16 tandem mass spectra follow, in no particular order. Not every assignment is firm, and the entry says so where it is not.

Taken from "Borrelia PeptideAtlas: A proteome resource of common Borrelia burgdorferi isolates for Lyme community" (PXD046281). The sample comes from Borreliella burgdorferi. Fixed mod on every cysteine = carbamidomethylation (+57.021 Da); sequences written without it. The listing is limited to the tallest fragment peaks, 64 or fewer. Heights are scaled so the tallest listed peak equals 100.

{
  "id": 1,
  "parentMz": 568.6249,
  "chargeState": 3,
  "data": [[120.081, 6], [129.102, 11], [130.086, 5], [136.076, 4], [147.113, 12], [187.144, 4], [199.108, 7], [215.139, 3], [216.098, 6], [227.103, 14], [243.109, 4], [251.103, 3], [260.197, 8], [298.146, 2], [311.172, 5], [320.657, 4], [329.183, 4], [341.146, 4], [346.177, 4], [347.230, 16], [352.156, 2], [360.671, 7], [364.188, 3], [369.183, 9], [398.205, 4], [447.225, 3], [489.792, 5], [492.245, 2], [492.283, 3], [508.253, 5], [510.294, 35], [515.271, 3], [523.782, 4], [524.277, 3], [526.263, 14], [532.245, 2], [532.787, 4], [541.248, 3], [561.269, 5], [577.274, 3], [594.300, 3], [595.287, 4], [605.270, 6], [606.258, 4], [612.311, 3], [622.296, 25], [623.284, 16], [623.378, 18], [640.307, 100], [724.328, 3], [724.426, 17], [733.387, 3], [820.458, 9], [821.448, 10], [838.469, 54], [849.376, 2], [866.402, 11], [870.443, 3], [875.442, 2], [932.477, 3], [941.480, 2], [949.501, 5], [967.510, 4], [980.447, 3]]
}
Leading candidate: unassigned
Measured neutral mass: 1702.853 Da

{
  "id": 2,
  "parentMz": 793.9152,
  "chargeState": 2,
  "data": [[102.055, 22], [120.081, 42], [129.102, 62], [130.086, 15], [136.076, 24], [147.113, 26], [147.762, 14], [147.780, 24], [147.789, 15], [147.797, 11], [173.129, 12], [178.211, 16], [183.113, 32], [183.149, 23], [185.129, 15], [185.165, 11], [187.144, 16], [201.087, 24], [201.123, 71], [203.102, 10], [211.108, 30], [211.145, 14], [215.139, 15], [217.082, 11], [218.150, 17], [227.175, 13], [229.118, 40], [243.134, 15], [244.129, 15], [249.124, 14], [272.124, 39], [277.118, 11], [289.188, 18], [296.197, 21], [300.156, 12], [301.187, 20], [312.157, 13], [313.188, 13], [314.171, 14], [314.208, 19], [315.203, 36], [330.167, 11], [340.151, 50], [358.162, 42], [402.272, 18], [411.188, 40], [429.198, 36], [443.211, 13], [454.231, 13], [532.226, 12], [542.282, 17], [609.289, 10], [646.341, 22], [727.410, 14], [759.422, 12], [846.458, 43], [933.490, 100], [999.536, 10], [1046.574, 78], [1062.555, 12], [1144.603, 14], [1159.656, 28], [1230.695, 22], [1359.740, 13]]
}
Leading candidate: unidentified
Measured neutral mass: 1585.816 Da

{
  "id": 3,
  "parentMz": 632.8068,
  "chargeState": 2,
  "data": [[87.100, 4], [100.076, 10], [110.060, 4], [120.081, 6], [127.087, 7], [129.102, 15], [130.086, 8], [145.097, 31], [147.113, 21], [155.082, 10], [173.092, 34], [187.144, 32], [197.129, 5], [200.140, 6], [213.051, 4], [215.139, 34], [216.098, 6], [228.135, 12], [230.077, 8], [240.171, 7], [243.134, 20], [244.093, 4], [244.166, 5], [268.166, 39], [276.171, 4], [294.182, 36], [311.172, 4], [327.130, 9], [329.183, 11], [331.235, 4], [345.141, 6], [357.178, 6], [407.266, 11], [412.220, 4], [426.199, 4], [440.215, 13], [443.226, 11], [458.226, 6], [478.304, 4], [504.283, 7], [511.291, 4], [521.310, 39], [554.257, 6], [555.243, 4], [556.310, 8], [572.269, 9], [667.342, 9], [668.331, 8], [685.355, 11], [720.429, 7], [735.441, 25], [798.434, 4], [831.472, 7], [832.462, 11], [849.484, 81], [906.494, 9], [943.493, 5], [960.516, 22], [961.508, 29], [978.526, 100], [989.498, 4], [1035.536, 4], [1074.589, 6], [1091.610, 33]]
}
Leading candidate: STT(ph)NFLNLFK, probability 75%; alternatively ST(ph)TNFLNLFK, probability 15%; alternatively S(ph)TTNFLNLFK, probability 10%
These differ only in where the modification sits.
Measured neutral mass: 1263.599 Da
Fragment ions, assuming the first: 120.081 immonium F | 129.102 y1-H2O | 130.086 y1-NH3 | 147.113 y1 | 276.171 y2-H2O | 294.182 y2 | 407.266 y3 | 504.283 y4-NH3 | 521.310 y4 | 978.526 y8-H3PO4

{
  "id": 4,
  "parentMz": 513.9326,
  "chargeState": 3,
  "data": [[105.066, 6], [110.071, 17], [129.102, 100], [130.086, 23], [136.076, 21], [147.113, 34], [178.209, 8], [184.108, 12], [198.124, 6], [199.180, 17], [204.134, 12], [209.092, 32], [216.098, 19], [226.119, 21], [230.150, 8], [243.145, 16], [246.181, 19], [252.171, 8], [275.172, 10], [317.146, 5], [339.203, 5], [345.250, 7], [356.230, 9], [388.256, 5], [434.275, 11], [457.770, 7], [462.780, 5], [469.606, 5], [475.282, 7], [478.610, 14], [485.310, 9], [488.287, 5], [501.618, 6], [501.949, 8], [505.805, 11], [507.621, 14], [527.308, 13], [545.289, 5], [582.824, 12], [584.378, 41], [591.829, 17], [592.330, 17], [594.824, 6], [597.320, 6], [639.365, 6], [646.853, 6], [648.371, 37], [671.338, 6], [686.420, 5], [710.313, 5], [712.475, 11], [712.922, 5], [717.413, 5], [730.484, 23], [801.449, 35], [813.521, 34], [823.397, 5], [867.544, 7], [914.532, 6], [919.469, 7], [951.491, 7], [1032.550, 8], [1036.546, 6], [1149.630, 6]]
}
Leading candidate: no reliable match
Measured neutral mass: 1538.776 Da

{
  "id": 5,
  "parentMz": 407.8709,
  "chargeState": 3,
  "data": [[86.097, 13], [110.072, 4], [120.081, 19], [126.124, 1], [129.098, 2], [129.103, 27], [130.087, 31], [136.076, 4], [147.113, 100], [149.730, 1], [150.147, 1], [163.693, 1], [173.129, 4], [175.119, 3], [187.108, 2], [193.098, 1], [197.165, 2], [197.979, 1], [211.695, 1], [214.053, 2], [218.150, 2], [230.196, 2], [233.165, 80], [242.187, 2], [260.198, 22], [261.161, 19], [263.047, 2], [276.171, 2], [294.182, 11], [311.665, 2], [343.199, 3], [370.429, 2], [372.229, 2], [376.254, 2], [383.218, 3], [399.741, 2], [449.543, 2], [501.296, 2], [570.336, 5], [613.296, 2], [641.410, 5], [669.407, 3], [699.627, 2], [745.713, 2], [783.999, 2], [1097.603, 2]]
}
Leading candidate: unidentified
Measured neutral mass: 1220.591 Da

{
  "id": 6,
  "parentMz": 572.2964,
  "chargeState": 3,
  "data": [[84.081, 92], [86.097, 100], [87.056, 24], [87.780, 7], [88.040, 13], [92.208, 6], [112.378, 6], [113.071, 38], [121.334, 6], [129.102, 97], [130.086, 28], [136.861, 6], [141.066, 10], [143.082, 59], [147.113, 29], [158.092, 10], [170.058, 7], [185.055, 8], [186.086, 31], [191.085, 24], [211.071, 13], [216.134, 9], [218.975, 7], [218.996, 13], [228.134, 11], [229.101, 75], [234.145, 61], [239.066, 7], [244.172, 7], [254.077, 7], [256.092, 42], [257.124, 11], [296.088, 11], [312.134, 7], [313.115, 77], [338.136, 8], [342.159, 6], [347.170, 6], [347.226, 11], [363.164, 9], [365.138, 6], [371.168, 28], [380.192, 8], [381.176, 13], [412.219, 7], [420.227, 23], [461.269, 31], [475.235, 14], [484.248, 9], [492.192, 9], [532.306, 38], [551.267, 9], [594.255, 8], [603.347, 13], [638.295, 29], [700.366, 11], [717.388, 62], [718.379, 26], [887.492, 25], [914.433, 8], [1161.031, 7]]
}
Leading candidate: no reliable match
Measured neutral mass: 1713.867 Da

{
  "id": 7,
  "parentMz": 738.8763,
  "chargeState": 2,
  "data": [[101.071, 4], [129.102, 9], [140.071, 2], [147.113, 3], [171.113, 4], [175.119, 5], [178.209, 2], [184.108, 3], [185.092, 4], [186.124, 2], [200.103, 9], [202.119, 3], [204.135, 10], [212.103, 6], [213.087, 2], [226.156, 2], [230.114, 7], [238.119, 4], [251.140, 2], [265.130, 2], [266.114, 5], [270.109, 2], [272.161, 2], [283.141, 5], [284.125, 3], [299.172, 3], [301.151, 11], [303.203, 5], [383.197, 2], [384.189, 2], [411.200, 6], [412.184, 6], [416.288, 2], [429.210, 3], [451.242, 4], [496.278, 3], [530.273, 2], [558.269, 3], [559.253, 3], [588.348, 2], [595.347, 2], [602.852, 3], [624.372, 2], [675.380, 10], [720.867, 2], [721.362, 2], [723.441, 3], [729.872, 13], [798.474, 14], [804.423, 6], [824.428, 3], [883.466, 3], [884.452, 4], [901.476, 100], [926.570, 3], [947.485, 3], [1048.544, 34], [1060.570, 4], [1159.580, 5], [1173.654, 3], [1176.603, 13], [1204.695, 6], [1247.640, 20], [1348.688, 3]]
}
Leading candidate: unknown
Measured neutral mass: 1475.738 Da

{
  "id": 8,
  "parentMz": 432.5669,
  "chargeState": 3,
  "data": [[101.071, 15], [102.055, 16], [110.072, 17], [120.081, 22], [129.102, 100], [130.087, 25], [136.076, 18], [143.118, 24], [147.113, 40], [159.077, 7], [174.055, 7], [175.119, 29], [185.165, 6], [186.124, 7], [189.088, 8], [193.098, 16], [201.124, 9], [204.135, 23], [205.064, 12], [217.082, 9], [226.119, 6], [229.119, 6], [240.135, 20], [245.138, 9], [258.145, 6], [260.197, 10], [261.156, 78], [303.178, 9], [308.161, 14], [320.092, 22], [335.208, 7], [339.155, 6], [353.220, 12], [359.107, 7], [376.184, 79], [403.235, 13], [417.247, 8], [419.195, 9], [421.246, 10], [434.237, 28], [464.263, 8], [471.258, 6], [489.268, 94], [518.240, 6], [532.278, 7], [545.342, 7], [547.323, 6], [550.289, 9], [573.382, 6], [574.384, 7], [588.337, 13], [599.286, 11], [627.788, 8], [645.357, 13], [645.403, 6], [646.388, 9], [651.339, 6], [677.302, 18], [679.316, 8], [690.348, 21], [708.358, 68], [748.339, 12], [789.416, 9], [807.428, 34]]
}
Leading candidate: no peptide assigned
Measured neutral mass: 1294.679 Da

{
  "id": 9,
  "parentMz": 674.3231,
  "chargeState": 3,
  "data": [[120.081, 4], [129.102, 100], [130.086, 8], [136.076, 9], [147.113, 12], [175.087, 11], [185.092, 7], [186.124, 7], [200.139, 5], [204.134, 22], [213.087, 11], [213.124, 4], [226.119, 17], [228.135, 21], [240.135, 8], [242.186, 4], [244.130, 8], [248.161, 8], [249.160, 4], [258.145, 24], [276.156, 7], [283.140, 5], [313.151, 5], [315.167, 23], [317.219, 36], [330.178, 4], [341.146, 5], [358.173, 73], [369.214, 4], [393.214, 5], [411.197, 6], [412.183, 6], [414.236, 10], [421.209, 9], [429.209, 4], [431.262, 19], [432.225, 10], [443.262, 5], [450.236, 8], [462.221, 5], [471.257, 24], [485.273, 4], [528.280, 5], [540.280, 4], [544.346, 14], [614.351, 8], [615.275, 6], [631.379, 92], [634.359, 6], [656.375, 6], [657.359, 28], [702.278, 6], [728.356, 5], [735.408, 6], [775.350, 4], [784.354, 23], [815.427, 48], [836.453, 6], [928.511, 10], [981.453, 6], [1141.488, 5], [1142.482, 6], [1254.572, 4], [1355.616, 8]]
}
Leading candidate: no peptide assigned
Measured neutral mass: 2019.947 Da

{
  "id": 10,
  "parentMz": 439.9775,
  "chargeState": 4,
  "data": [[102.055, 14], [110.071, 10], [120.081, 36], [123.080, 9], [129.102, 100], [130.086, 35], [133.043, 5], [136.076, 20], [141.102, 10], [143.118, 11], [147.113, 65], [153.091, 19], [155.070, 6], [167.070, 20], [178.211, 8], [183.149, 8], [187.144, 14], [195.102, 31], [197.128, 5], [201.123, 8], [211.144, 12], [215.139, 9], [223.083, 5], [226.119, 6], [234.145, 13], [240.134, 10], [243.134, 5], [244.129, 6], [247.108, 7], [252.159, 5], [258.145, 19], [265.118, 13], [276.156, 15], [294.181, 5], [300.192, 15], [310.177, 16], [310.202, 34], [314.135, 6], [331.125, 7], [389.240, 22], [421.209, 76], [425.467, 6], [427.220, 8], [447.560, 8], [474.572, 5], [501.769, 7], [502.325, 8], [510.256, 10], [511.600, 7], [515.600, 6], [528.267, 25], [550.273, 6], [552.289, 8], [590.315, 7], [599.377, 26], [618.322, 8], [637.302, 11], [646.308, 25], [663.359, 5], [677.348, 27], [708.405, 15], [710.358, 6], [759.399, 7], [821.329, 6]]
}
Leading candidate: unassigned
Measured neutral mass: 1755.881 Da

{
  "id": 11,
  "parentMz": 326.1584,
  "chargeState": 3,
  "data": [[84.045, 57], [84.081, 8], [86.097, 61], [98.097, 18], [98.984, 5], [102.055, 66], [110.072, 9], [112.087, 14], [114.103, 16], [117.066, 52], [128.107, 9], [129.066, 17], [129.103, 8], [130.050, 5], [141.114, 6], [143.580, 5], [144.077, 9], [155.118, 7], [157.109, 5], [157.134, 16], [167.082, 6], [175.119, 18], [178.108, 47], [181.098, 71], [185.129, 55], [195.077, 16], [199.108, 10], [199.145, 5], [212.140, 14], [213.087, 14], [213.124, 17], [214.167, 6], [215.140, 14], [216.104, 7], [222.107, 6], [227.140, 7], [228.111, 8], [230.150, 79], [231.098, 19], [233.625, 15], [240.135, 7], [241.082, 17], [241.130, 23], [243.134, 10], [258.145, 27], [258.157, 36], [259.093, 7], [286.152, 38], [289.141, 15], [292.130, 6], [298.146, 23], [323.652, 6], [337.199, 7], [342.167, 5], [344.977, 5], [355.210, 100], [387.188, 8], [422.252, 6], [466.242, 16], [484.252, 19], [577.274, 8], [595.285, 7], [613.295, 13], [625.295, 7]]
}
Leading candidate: unidentified
Measured neutral mass: 975.453 Da

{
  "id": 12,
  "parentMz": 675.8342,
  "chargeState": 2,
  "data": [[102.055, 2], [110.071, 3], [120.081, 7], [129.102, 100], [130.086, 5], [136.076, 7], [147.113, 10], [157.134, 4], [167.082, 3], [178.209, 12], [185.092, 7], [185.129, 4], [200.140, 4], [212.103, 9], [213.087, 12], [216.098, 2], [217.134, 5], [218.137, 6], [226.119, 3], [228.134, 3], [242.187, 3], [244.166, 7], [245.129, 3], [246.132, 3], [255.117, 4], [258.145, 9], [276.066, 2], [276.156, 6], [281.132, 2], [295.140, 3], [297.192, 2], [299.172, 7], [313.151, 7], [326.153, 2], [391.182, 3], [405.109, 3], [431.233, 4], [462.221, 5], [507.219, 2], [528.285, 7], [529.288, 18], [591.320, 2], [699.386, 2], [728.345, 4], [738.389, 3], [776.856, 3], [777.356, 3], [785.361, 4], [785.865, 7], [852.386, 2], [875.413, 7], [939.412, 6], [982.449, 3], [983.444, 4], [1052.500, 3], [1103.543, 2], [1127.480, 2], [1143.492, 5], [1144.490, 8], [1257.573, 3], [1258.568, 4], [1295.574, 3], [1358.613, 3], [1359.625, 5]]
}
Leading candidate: unidentified
Measured neutral mass: 1349.654 Da

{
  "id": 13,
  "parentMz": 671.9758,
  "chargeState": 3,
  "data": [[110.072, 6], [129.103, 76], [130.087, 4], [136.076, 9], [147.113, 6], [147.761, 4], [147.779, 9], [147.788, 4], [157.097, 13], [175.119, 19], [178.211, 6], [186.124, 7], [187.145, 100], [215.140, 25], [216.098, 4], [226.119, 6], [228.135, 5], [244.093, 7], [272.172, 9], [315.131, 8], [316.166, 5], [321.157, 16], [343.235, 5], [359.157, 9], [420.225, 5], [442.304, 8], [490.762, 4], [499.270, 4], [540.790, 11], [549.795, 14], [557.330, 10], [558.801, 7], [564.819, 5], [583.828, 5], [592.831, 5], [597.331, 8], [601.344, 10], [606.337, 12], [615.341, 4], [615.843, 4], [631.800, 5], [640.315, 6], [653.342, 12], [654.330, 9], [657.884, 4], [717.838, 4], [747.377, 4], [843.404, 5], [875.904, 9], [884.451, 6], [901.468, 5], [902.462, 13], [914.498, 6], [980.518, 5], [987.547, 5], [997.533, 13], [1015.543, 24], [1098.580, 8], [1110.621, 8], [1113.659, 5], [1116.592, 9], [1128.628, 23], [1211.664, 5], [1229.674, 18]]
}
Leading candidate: no peptide assigned
Measured neutral mass: 2012.906 Da

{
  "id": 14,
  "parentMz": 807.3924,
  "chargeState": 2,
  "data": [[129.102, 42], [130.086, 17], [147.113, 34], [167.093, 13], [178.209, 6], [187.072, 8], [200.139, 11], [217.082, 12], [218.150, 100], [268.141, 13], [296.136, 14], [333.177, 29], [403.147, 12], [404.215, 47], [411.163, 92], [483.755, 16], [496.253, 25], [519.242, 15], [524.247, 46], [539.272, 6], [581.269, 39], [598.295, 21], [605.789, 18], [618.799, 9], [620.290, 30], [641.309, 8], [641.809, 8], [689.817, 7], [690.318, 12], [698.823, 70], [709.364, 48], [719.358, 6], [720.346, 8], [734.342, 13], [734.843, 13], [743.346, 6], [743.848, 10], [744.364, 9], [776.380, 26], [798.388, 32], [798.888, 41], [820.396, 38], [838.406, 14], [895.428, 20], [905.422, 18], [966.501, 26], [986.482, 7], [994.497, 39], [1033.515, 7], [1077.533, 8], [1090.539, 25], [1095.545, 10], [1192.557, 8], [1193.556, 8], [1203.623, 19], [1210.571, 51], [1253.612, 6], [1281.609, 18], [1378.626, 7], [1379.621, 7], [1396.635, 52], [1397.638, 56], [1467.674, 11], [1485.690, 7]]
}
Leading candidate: KS(ph)EVSIRICQN(deam)AK, probability 95%
Modifications: phosphorylation on S2 and deamidation on N11
Precursor error: +3.6 ppm
Measured neutral mass: 1612.770 Da
Fragment ions: 129.102 y1-H2O | 130.086 y1-NH3 | 147.113 y1 | 200.139 y2-H2O | 218.150 y2 | 333.177 y3 | 641.309 b10(2+) | 641.809 b10(2+) M+1 | 689.817 b11-H2O(2+) | 690.318 b11-NH3(2+) | 698.823 b11(2+) | 734.342 y6 | 734.843 y12-NH3(2+) | 743.346 y12(2+) | 743.848 y12(2+) M+1 | 798.388 p-H2O(2+) | 798.888 p-NH3(2+) | 1253.612 a10 | 1281.609 b10 | 1378.626 b11-H2O | 1379.621 b11-NH3 | 1396.635 b11 | 1397.638 b11 M+1 | 1467.674 b12 | 1485.690 y12

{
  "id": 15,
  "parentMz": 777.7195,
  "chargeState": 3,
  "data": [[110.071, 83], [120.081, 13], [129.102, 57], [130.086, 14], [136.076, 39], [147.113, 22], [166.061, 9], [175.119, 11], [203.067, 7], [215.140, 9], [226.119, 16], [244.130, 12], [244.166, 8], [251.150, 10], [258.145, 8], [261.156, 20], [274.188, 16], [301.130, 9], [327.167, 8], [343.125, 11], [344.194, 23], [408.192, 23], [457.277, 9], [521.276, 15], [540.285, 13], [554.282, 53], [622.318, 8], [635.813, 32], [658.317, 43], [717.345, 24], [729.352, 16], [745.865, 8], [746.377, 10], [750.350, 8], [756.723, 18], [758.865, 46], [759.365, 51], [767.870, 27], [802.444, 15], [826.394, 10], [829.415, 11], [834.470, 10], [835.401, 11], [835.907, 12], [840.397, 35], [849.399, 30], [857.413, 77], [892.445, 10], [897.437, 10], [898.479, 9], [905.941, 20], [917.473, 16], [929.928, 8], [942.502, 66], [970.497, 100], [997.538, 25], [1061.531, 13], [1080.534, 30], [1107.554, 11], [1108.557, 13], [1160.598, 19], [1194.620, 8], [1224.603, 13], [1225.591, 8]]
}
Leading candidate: no peptide assigned
Measured neutral mass: 2330.137 Da

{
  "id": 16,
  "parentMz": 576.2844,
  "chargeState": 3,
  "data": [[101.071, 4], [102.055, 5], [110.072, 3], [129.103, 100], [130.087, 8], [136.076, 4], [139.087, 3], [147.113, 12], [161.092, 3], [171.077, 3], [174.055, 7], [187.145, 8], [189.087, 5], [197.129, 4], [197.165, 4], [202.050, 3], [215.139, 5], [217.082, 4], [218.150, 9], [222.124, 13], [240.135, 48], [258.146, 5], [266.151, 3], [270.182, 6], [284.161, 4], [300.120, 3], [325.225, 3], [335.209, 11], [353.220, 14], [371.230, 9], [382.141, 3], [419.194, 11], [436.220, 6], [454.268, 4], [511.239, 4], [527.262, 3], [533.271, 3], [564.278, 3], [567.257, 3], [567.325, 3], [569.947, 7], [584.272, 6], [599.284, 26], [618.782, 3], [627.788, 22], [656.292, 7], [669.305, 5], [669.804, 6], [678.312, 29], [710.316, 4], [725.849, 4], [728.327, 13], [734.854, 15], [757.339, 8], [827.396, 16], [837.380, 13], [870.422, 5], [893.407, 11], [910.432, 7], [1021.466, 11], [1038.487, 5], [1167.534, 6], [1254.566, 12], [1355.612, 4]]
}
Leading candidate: unidentified
Measured neutral mass: 1725.831 Da